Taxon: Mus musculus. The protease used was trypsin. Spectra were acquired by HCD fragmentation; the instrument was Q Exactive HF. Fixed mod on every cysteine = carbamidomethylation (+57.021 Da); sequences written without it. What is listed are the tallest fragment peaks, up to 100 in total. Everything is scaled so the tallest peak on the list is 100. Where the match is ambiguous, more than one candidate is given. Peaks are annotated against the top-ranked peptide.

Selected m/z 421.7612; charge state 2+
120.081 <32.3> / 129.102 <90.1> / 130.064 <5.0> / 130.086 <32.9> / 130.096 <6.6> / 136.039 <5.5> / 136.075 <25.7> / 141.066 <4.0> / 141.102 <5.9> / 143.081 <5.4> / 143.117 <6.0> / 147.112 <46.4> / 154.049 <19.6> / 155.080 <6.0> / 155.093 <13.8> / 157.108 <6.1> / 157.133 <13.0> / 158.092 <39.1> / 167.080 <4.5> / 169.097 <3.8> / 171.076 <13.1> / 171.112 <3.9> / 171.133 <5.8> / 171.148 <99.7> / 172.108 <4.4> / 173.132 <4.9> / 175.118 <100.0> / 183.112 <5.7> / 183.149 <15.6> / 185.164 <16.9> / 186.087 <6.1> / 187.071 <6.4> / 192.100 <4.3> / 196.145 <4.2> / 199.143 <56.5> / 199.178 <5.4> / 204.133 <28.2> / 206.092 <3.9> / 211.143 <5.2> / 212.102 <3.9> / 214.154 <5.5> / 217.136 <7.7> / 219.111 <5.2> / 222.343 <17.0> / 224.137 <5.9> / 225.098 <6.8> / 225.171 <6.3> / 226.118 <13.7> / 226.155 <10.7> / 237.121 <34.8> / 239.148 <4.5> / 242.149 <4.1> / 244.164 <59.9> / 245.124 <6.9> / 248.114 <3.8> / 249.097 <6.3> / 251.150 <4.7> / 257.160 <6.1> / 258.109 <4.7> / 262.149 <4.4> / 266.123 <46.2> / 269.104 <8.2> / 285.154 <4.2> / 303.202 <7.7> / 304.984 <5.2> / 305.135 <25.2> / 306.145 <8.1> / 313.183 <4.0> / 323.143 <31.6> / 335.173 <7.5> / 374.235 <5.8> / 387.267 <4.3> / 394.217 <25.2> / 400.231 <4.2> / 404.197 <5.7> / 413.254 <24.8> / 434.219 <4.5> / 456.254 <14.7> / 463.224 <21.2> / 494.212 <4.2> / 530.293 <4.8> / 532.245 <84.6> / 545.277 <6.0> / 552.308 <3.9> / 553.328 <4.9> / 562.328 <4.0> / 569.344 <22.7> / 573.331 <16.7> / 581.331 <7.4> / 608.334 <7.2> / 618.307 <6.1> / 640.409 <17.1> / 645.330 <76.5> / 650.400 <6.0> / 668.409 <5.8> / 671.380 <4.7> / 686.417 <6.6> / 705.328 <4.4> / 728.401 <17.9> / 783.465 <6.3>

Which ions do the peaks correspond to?
- y1-H2O+, 157.108
- y1-NH3+, 158.092
- y1+, 175.118
- y2-NH3+, 257.160
- y3+, 387.267
- precursor-NH3++, 413.254
- b4+, 456.254
- b5-NH3+, 552.308
- b5+, 569.344
- y5+, 573.331
- a6+, 640.409
- b6-H2O+, 650.400
- b6+, 668.409
- y6+, 686.417

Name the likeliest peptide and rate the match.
{"RIGELVR": "very likely"}